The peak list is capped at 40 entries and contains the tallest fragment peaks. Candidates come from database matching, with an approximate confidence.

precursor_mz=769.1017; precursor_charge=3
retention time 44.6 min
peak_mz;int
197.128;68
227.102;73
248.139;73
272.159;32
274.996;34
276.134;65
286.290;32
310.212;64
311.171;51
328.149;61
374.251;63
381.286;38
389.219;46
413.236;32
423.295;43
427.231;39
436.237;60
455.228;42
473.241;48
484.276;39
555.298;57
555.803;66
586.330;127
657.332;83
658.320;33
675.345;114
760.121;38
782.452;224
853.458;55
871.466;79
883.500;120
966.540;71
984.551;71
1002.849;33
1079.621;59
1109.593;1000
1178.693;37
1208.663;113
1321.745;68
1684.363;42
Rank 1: QFITANPVLIVPETPVPDAKR
Conf.: 0.99
Other candidates: none found
Modified residues: none | Formula: C106H173N27O30 | Precursor mass error: -0.4 ppm | Share of listed intensity explained: 87% | Residues whose order the peaks leave open: Q1-F2, T4-N6, P7-V8, P12-E13, P15-V16, P17-D18, A19-R21
Annotated peaks: 197.128 is int(PV), 227.102 is int(PE), 248.139 is a2, 276.134 is b2, 310.212 is int(PVL), 311.171 is int(NPV), 328.149 is int(PET), 374.251 is y3, 389.219 is b3, 423.295 is int(PVLI), 473.241 is b4-NH3, 555.298 is y10²⁺, 555.803 is y10²⁺ isotope, 586.330 is y5, 657.332 is b6-H2O, 658.320 is b6-NH3, 675.345 is b6, 782.452 is y7, 853.458 is b8-H2O, 871.466 is b8, 883.500 is y8, 966.540 is b9-H2O, 984.551 is b9, 1079.621 is b10-H2O, 1109.593 is y10, 1178.693 is b11-H2O, 1208.663 is y11, 1321.745 is y12

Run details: Origin (species): Thermochaetoides thermophila. The sample: material: purified mitochondrial complex I. The digestion used trypsin. Mass spectrometer: Orbitrap Fusion Lumos. Fragmentation method: HCD.